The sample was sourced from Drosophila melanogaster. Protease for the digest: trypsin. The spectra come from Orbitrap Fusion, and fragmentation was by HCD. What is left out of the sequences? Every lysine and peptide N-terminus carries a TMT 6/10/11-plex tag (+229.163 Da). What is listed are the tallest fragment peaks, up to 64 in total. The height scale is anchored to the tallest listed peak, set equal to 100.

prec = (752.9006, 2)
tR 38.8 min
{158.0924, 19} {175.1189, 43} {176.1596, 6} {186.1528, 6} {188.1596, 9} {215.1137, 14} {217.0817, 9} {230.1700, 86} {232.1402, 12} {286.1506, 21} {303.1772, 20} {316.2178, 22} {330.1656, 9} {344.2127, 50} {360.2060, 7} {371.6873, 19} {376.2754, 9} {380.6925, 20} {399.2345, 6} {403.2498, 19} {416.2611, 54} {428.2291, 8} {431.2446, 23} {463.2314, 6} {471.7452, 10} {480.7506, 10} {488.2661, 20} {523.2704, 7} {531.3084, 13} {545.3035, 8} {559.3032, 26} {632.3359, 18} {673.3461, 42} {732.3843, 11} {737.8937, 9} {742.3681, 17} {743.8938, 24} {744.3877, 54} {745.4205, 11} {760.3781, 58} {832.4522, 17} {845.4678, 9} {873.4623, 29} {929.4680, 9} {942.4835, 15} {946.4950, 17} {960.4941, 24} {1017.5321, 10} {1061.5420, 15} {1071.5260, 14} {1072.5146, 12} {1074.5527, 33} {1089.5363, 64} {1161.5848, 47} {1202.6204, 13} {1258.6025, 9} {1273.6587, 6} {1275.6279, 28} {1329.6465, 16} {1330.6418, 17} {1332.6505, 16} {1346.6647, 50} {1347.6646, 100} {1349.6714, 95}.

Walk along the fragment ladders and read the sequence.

The precursor sits at m/z 752.9006 with charge 2+, so the neutral mass is 1503.787 Da.

For the y series, read from the C-terminus and start from water plus a proton (19.018):
y1 175.1189: +156.1011 = R
y2 232.1402: +57.0213 = G
y3 303.1772: +71.0370 = A
y4 416.2611: +113.0839 = L/I
y5 545.3035: +129.0424 = E
y6 632.3359: +87.0324 = S
y7 745.4205: +113.0846 = L/I
y8 832.4522: +87.0317 = S
y9 946.4950: +114.0428 = N
y10 1017.5321: +71.0371 = A
y11 1074.5527: +57.0206 = G
y12 1161.5848: +87.0321 = S
MH+ minus the last y ion: 343.21 = N with the terminal +229.16

b series | from N-terminus | start H+ (1.007):
b1 344.2127: +343.2054 = N with the terminal +229.16
b2 431.2446: +87.0319 = S
b3 488.2661: +57.0215 = G
b4 559.3032: +71.0371 = A
b5 673.3461: +114.0429 = N
b6 760.3781: +87.0320 = S
b7 873.4623: +113.0842 = L/I
b8 960.4941: +87.0318 = S
b9 1089.5363: +129.0422 = E
b10 1202.6204: +113.0841 = L/I
b11 1273.6587: +71.0383 = A
Mass difference, last b ion to MH+ minus H2O: 213.12 = a mass that would fit G + R, or N + V

This spectrum was matched to NSGANSLSEIAGR, which has a computed mass of 1503.784 Da. Telling L from I takes more than these masses.

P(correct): 99%
Annotation: y1 at 175.12, y2 at 232.14, y3 at 303.18, y4 at 416.26, y5 at 545.30, y6 at 632.34, y7 at 745.42, y8 at 832.45, y9 at 946.50, y10 at 1017.53, y11 at 1074.55, y12 at 1161.58, b1 at 344.21, b2 at 431.24, b3 at 488.27, b4 at 559.30, b5 at 673.35, b6 at 760.38, b7 at 873.46, b8 at 960.49, b9 at 1089.54, b10 at 1202.62, b11 at 1273.66, y1-NH3 at 158.09, y2-NH3 at 215.11, y3-NH3 at 286.15, y4-NH3 at 399.23, y9-NH3 at 929.47, b6-H2O at 742.37, b8-H2O at 942.48, b9-H2O at 1071.53, b9-NH3 at 1072.51, a1 at 316.22, a2 at 403.25, a4 at 531.31, a6 at 732.38, a7 at 845.47, a9 at 1061.54, p-H2O++ at 743.89, p-NH3++ at 744.39, internal SE at 217.08, internal LSE at 330.17, tag ion at 230.17